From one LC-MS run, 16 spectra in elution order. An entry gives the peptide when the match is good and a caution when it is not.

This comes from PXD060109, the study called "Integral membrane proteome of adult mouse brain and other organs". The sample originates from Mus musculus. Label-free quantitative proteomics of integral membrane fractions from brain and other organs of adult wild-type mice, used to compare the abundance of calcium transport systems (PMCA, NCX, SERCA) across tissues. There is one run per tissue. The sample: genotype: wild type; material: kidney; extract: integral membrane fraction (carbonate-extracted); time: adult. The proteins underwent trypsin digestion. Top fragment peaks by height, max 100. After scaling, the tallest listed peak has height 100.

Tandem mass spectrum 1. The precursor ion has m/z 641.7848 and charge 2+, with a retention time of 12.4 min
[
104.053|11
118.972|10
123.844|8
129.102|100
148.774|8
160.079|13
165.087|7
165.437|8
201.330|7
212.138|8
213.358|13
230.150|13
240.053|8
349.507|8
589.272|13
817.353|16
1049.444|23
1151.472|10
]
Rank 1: KC(cam)NC(cam)RQEMR with an M+1 precursor [weak]
Peak assignments: immonium M at 104.053

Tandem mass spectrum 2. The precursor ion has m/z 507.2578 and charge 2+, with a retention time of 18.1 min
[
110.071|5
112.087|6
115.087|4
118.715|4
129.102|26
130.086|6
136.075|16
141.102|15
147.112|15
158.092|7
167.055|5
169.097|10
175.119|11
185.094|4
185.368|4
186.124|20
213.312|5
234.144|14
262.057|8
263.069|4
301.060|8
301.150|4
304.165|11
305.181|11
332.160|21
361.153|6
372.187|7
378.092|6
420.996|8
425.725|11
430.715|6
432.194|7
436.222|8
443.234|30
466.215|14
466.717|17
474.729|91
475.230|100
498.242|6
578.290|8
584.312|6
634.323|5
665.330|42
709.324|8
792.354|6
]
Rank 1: YK(cam)SAAMASK [moderate]
Peak assignments: y1-H2O at 129.102; y1-NH3 at 130.086; immonium Y at 136.075; y1 at 147.112; y2 at 234.144; y3 at 305.181; b2-NH3 at 332.160; internal SAAM at 361.153; y8(2+) at 425.725; b3 at 436.222; b5 at 578.290; y7 at 665.330; b6 at 709.324

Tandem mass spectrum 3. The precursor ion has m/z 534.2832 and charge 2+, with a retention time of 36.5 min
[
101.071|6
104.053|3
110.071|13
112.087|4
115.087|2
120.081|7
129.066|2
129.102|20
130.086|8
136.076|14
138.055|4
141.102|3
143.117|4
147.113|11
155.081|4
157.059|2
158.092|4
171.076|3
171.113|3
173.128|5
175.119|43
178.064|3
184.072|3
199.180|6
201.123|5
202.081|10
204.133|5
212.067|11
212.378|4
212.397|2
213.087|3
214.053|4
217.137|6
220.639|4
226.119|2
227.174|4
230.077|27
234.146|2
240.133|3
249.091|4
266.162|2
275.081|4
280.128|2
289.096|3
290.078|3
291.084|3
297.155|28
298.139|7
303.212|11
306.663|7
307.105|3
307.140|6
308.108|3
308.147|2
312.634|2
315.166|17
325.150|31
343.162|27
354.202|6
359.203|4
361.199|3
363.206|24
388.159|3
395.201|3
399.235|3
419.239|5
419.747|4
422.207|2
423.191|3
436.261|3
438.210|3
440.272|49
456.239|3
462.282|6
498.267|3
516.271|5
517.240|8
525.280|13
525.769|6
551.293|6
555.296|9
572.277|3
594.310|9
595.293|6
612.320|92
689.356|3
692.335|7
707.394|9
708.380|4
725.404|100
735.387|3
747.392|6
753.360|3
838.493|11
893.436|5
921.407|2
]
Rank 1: (fo)-NSIIGDHKR [strong]
Explained intensity: 67%
Taxon: Mus musculus
Peak assignments: immonium H at 110.071; immonium R-NH3 at 112.087; internal IG-CO at 143.117; y1-NH3 at 158.092; internal IG at 171.113; internal SI-CO at 173.128; y1 at 175.119; internal II-CO at 199.180; internal SI at 201.123; a2 at 202.081; b2-H2O at 212.067; internal II at 227.174; b2 at 230.077; internal HK at 266.162; y2 at 303.212; y5(2+) at 306.663; a3 at 315.166; b3-H2O at 325.150; b3 at 343.162; y6-H2O(2+) at 354.202; y6(2+) at 363.206; y7(2+) at 419.747; internal GDHK at 438.210; y3 at 440.272; b4 at 456.239; p-H2O(2+) at 525.280; p-NH3(2+) at 525.769; y4 at 555.296; y5-H2O at 594.310; y5-NH3 at 595.293; y5 at 612.320; y6-H2O at 707.394; y6-NH3 at 708.380; y6 at 725.404; y7 at 838.493; b8 at 893.436

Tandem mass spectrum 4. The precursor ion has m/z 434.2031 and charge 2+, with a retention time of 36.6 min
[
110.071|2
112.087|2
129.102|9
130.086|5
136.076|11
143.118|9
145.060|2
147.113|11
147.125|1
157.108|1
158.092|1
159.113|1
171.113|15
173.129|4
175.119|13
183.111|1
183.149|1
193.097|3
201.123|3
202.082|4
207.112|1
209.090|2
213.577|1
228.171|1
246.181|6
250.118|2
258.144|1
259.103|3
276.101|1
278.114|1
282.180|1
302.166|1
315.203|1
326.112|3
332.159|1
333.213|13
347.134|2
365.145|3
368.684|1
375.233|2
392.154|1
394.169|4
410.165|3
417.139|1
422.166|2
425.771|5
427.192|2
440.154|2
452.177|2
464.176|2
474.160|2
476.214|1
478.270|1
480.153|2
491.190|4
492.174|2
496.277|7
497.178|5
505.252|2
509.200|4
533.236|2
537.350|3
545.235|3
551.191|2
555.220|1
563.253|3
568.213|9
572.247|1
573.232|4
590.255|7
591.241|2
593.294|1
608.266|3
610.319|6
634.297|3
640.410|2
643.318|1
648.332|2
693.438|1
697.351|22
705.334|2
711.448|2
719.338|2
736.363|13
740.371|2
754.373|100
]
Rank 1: LSVAGNC(triox)R [weak]
Peak assignments: immonium R-NH3 at 112.087; y1-H2O at 157.108; y1-NH3 at 158.092; a2 at 173.129; y1 at 175.119; b2-H2O at 183.111; b2 at 201.123; y5-NH3(2+) at 276.101; b3-H2O at 282.180; y2 at 326.112; y3 at 440.154; y4-NH3 at 480.153; y4 at 497.178; y5-NH3 at 551.191; y5 at 568.213

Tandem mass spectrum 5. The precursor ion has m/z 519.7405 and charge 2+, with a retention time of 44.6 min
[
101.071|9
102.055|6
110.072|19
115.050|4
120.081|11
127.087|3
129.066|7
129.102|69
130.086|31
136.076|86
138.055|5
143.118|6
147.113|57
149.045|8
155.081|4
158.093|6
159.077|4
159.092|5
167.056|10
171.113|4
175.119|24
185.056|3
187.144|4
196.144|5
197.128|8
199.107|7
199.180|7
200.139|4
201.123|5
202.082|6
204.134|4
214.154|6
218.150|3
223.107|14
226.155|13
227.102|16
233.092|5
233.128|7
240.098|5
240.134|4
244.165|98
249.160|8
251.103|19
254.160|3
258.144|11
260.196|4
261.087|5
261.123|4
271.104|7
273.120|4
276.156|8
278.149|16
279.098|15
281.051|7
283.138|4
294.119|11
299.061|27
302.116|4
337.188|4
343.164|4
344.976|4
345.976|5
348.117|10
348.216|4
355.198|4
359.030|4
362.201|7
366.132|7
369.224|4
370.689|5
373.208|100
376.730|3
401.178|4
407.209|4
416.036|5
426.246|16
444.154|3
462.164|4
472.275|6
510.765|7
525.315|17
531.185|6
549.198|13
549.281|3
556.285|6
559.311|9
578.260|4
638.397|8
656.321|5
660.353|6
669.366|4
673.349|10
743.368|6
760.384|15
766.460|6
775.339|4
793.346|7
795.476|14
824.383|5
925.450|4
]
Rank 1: (fo)-SYSNSVPEK [strong]
Explained intensity: 44%
Taxon: Mus musculus
Peak assignments: immonium E at 102.055; y1-H2O at 129.102; y1-NH3 at 130.086; immonium Y at 136.076; y1 at 147.113; a2 at 251.103; y2-H2O at 258.144; b2-H2O at 261.087; y2 at 276.156; b2 at 279.098; b3-H2O at 348.117; y3-H2O at 355.198; b3 at 366.132; y3 at 373.208; b4-H2O at 462.164; y4 at 472.275; b5-H2O at 549.198; y5 at 559.311; y6-NH3 at 656.321; y6 at 673.349; y7-NH3 at 743.368; y7 at 760.384

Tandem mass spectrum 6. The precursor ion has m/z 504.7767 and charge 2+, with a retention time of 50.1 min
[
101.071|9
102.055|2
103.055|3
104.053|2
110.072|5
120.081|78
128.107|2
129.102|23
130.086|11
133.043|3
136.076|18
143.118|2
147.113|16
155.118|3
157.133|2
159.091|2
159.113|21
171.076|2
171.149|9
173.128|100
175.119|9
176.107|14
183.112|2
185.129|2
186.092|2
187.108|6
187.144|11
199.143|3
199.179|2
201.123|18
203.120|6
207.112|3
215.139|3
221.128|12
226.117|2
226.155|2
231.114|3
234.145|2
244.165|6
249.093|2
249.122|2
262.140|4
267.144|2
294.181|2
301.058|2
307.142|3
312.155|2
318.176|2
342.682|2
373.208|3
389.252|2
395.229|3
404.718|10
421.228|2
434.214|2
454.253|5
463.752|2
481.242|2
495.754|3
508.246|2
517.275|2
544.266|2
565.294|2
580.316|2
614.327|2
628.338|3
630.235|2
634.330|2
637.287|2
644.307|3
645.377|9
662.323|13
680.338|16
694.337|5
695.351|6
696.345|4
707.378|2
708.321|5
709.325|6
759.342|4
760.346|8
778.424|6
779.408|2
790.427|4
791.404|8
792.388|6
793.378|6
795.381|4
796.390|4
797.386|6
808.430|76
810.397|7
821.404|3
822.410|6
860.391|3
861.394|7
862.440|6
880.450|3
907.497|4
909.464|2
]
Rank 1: TVYNRLDK [very strong]
Explained intensity: 42%
Taxon: Mus musculus
Peak assignments: y1-H2O at 129.102; y1-NH3 at 130.086; immonium Y at 136.076; y1 at 147.113; a2 at 173.128; b2-H2O at 183.112; b2 at 201.123; y2 at 262.140; y6(2+) at 404.718; internal YNR at 434.214; y7(2+) at 454.253; y5-NH3 at 628.338; b5 at 634.330; y6-H2O at 790.427; y6-NH3 at 791.404; y6 at 808.430; b7 at 862.440; y7 at 907.497

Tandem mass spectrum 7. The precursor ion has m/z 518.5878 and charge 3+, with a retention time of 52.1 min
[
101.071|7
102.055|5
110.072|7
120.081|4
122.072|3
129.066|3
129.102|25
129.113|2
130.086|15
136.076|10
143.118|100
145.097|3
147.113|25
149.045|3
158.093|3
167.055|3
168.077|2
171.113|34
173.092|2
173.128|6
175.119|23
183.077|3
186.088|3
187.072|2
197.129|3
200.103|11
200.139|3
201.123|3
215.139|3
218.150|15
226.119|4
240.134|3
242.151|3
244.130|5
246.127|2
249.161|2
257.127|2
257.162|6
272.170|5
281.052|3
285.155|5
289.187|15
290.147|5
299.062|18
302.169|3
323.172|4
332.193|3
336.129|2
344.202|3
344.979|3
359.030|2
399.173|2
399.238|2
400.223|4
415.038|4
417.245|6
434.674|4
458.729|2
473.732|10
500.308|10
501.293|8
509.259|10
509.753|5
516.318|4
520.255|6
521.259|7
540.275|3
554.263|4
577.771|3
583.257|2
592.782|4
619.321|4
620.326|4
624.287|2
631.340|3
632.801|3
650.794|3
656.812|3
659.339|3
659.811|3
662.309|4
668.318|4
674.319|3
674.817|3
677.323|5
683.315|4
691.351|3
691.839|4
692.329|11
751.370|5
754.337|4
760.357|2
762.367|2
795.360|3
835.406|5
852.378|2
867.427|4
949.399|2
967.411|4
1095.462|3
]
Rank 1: unknown

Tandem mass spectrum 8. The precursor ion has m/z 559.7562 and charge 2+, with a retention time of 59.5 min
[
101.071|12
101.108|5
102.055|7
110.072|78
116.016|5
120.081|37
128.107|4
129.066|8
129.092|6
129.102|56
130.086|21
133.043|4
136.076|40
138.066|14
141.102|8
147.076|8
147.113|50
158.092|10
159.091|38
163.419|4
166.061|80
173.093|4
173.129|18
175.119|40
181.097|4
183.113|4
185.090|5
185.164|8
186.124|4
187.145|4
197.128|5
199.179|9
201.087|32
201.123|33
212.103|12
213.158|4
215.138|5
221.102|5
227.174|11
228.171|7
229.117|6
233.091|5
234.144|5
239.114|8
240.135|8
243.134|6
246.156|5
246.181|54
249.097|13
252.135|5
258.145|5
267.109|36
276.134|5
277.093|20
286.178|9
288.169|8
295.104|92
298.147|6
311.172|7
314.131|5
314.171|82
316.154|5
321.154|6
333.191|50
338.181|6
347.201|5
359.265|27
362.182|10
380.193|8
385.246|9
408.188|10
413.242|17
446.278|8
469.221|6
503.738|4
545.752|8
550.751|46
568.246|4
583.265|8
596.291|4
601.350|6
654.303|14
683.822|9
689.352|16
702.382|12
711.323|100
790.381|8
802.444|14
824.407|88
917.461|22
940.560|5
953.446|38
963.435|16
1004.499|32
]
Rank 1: (fo)-HELGANMYR [strong]
Explained intensity: 45%
Taxon: Mus musculus
Peak assignments: internal GA-CO at 101.071; immonium E at 102.055; immonium H at 110.072; internal GA at 129.066; immonium Y at 136.076; a1 at 138.066; y1-NH3 at 158.092; b1 at 166.061; y1 at 175.119; internal EL-CO at 215.138; internal EL at 243.134; a2 at 267.109; b2-H2O at 277.093; b2 at 295.104; y2-NH3 at 321.154; y2 at 338.181; a3 at 380.193; b3 at 408.188; y3 at 469.221; p-H2O(2+) at 550.751; y4 at 583.265; y5 at 654.303; y6 at 711.323; y7 at 824.407; y8 at 953.446

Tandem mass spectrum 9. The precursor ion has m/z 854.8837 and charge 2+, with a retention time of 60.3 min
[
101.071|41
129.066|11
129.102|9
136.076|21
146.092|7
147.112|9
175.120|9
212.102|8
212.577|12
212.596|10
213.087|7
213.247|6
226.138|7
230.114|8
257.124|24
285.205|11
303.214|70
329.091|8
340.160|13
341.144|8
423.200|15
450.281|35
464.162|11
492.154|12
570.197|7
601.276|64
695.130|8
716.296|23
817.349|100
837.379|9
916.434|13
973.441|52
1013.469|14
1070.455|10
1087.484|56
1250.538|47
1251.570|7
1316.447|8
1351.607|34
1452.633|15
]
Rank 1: AGQTTYNGVTDC(triox)FRK [strong]
Explained intensity: 81%
Taxon: Mus musculus
Peak assignments: a2 at 101.071; b2 at 129.066; y1-H2O at 129.102; immonium Y at 136.076; y1 at 147.112; internal QT-H2O at 212.102; internal QT at 230.114; b3 at 257.124; y2-H2O at 285.205; y2 at 303.214; b4-H2O at 340.160; b4-NH3 at 341.144; y3 at 450.281; internal DC(triox)FR at 570.197; y4 at 601.276; y5 at 716.296; y6 at 817.349; y8 at 973.441; y9-NH3 at 1070.455; y9 at 1087.484; y10 at 1250.538; y11 at 1351.607; y12 at 1452.633

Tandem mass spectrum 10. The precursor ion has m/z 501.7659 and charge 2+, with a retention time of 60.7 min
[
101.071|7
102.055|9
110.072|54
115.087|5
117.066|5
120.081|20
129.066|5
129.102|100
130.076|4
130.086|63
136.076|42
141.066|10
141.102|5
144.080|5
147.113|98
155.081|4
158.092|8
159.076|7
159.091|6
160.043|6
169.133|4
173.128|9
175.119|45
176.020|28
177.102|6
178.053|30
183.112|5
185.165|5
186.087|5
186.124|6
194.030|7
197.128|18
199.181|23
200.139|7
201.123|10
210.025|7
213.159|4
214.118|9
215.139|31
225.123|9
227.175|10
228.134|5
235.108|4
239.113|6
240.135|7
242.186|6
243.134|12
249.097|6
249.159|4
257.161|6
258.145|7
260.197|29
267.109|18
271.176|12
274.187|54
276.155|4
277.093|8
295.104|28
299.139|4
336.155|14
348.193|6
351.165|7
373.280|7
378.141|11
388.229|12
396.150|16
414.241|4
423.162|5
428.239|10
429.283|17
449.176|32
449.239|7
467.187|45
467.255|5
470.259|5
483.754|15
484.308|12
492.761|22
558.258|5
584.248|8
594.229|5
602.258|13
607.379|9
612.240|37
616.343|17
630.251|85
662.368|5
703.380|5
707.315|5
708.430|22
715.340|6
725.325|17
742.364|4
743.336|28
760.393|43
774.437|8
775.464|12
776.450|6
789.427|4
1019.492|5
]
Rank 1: (fo)-EHTAYLIK [moderate]
Peak assignments: immonium E at 102.055; immonium H at 110.072; y1-H2O at 129.102; y1-NH3 at 130.086; immonium Y at 136.076; y1 at 147.113; internal LI-CO at 199.181; internal LI at 227.175; internal AY at 235.108; internal HT at 239.113; y2-H2O at 242.186; y2 at 260.197; a2 at 267.109; b2-H2O at 277.093; b2 at 295.104; internal TAY at 336.155; internal AYL at 348.193; y3 at 373.280; b3-H2O at 378.141; b3 at 396.150; y7-H2O(2+) at 414.241; b4-H2O at 449.176; internal TAYL at 449.239; b4 at 467.187; p-H2O(2+) at 492.761; a5 at 602.258; y5 at 607.379; b5-H2O at 612.240; b5 at 630.251; y6 at 708.430; a6 at 715.340; b6-H2O at 725.325; b6 at 743.336

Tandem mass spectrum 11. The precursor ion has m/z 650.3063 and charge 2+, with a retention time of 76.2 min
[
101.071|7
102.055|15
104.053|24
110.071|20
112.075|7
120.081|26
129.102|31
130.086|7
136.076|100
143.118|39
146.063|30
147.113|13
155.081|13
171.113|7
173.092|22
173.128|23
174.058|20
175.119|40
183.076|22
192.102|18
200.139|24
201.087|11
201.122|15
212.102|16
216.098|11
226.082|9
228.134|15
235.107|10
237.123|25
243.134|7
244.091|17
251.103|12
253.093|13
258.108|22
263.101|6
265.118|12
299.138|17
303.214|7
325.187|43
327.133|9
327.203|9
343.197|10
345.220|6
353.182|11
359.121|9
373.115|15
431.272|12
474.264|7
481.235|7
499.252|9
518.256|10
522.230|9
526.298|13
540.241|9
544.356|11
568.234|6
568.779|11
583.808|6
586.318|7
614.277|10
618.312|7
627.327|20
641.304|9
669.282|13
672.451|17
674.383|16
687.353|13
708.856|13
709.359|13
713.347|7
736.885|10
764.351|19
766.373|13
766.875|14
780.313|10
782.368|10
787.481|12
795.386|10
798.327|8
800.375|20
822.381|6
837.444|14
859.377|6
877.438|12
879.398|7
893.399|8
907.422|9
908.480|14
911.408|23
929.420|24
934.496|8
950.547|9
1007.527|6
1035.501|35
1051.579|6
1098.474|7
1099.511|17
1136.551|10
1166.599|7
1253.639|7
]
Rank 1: EAGIESVN(deam)HTEL [very strong]
Explained intensity: 17%
Peak assignments: a1 at 102.055; immonium H at 110.071; a2 at 173.092; b2-H2O at 183.076; b2 at 201.087; y2-H2O at 243.134; b3 at 258.108; b4-H2O at 353.182; y4-H2O at 481.235; y4 at 499.252; y5 at 614.277; p-H2O(2+) at 641.304; y6 at 713.347; y7-H2O at 782.368; y7 at 800.375; y8-H2O at 911.408; y8 at 929.420

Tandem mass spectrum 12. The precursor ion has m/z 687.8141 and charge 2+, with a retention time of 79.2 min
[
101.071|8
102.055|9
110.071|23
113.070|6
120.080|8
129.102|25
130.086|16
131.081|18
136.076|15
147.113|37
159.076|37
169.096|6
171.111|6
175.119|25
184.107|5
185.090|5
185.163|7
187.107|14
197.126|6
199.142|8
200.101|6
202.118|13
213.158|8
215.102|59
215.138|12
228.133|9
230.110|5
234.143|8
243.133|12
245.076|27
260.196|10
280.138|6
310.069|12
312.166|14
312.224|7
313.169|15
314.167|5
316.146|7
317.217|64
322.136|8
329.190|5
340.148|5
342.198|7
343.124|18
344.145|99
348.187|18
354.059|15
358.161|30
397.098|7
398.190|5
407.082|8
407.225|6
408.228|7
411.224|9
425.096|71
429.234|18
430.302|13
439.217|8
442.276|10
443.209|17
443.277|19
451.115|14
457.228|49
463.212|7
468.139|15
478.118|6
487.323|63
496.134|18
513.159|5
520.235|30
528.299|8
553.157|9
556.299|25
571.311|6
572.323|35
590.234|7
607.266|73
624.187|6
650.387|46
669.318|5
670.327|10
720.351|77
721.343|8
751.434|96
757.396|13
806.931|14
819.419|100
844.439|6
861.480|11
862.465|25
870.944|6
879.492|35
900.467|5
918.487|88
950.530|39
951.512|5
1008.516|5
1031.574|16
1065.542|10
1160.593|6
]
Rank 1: ASC(triox)DAQTYGIGLK [strong]
Explained intensity: 36%
Taxon: Mus musculus
Peak assignments: immonium Q at 101.071; y1-H2O at 129.102; y1-NH3 at 130.086; a2 at 131.081; immonium Y at 136.076; y1 at 147.113; b2 at 159.076; internal GIG at 228.133; y2 at 260.196; b3 at 310.069; y3 at 317.217; internal TYG at 322.136; internal SC(triox)D at 354.059; b4-H2O at 407.082; b4 at 425.096; y4 at 430.302; a5 at 468.139; b5-H2O at 478.118; y5 at 487.323; b5 at 496.134; b6 at 624.187; y6 at 650.387; y7 at 751.434; y8-H2O at 861.480; y8-NH3 at 862.465; y8 at 879.492; y9 at 950.530

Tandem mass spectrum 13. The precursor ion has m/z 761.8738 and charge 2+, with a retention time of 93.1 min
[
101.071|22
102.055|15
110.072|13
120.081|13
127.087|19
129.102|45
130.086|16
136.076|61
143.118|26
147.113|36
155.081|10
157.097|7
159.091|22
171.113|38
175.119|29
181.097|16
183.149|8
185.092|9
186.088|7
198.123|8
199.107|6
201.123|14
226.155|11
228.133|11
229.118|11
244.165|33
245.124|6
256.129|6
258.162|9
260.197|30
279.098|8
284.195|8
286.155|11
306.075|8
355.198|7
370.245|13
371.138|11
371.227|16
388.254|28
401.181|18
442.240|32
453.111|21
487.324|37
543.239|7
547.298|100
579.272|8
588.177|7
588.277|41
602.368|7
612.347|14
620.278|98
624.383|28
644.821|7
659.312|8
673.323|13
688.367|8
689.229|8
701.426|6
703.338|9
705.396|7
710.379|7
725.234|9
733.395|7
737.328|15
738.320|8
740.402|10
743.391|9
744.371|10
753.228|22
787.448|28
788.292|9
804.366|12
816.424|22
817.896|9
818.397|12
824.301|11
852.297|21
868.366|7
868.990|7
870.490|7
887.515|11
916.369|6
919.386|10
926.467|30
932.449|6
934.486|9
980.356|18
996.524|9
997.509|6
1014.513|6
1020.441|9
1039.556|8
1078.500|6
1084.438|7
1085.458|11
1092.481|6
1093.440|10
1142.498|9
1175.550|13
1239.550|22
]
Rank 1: GLLPGC(triox)M(ox)YHVQLK [strong]
Explained intensity: 44%
Taxon: Mus musculus
Peak assignments: immonium Q at 101.071; immonium H at 110.072; y1-H2O at 129.102; y1-NH3 at 130.086; immonium Y at 136.076; a2 at 143.118; y1 at 147.113; b2 at 171.113; y2 at 260.197; b3 at 284.195; internal PGC(triox) at 306.075; y3-H2O at 370.245; y3-NH3 at 371.227; y3 at 388.254; internal PGC(triox)M(ox) at 453.111; y4 at 487.324; y8(2+) at 543.239; y10-CH4SO(2+) at 588.277; y10(2+) at 620.278; y5 at 624.383; internal PGC(triox)M(ox)YH at 753.228; y6 at 787.448; y7 at 934.486; y9-CH4SO at 1078.500; y9 at 1142.498; y10-CH4SO at 1175.550; y10 at 1239.550

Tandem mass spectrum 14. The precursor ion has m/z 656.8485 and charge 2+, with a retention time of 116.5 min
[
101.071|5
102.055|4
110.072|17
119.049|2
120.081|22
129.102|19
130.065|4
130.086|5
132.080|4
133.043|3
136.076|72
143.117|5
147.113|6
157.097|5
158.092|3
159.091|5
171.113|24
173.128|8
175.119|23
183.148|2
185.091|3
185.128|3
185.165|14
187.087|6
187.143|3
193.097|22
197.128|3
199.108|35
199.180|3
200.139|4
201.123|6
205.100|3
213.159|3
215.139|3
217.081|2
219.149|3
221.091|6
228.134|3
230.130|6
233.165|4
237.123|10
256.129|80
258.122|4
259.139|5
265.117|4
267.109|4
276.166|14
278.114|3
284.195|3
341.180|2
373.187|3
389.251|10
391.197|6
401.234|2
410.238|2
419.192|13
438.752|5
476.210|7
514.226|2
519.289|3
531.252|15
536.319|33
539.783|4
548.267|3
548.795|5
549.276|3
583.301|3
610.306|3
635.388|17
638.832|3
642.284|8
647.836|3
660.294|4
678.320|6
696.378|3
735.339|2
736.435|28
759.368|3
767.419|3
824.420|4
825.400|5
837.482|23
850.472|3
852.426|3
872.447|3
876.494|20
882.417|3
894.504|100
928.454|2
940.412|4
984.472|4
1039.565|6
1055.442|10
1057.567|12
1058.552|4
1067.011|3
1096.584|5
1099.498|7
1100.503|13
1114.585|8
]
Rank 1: (fo)-GIGYGTTVFITR [strong]
Explained intensity: 69%
Taxon: Mus musculus
Peak assignments: immonium F at 120.081; immonium Y at 136.076; y1-NH3 at 158.092; a2 at 171.113; internal TV-CO at 173.128; y1 at 175.119; internal IT-CO at 187.143; internal GY-CO at 193.097; internal IT-H2O at 197.128; b2 at 199.108; internal TV at 201.123; internal IT at 215.139; internal GY at 221.091; a3 at 228.134; b3 at 256.129; y2-NH3 at 259.139; y2 at 276.166; internal GYG at 278.114; y3 at 389.251; a4 at 391.197; y7-H2O(2+) at 410.238; b4 at 419.192; y8-H2O(2+) at 438.752; b5 at 476.210; y4-NH3 at 519.289; y4 at 536.319; y10-H2O(2+) at 548.795; y5 at 635.388; p-H2O(2+) at 647.836; b7-H2O at 660.294; y6 at 736.435; b8-H2O at 759.368; y7 at 837.482; y8-H2O at 876.494; y8 at 894.504; y9-H2O at 1039.565; y9 at 1057.567; y10-H2O at 1096.584; y10 at 1114.585

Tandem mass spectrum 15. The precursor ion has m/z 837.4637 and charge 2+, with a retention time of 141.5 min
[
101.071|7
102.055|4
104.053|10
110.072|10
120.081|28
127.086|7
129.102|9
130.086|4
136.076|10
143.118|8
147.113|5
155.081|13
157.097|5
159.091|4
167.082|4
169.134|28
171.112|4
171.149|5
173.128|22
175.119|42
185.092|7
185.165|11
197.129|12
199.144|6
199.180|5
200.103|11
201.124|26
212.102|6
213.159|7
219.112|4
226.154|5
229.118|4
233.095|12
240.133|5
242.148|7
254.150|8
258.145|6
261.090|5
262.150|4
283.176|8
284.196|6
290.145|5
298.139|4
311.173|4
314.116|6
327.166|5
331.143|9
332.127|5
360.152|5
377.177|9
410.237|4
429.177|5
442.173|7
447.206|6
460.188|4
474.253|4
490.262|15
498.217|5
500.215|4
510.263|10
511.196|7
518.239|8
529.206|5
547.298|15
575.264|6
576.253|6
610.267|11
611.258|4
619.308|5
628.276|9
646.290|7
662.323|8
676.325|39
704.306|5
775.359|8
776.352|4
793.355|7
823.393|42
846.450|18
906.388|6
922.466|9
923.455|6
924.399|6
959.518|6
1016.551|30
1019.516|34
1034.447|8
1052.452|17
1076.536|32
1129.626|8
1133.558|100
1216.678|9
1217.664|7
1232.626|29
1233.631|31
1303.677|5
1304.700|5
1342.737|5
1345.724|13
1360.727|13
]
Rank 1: SLLGSSLGLALDWVSR [very strong]
Explained intensity: 20%
Taxon: Mus musculus
Peak assignments: immonium W at 159.091; a2 at 173.128; y1 at 175.119; b2 at 201.124; y2 at 262.150; y4 at 547.298; y5 at 662.323; y7 at 846.450; y8 at 959.518; y9 at 1016.551; y10 at 1129.626; y11 at 1216.678; y12 at 1303.677; y13-H2O at 1342.737; y13 at 1360.727

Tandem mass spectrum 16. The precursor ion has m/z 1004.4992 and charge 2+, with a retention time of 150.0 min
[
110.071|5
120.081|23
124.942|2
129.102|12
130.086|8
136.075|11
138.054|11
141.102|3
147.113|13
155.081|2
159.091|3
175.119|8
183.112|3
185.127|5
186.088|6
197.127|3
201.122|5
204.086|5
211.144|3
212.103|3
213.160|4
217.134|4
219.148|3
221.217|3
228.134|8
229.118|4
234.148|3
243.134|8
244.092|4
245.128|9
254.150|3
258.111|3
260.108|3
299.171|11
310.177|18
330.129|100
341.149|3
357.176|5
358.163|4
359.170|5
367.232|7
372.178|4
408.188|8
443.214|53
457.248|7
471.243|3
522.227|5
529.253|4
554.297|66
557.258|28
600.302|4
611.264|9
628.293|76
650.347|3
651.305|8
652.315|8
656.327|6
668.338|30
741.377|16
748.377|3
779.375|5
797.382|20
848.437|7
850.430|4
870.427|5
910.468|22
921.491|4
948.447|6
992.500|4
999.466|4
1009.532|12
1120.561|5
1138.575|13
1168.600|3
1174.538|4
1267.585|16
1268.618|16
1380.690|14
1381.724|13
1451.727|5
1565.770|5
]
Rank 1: (fo)-SDVLNALEEVIENPFYK [strong]
Explained intensity: 79%
Peak assignments: immonium F at 120.081; y1-H2O at 129.102; y1-NH3 at 130.086; immonium Y at 136.075; y1 at 147.113; internal AL at 185.127; internal NA at 186.088; internal EV-CO at 201.122; internal NP at 212.103; internal VL at 213.160; internal PF-CO at 217.134; internal LN at 228.134; internal EV at 229.118; internal LE at 243.134; internal EN at 244.092; internal PF at 245.128; internal LNA at 299.171; y2 at 310.177; b3 at 330.129; internal IEN at 357.176; internal EEV at 358.163; internal NPF at 359.170; internal LEE at 372.178; b4 at 443.214; y3 at 457.248; internal LEEV at 471.243; y4 at 554.297; b5 at 557.258; a6 at 600.302; b6-NH3 at 611.264; b6 at 628.293; y5-NH3 at 651.305; y5 at 668.338; b7 at 741.377; y6-H2O at 779.375; y6 at 797.382; b8 at 870.427; y7 at 910.468; y8-NH3 at 992.500; b9 at 999.466; y8 at 1009.532; y9-H2O at 1120.561; y9 at 1138.575; y11 at 1380.690; y12 at 1451.727; y13 at 1565.770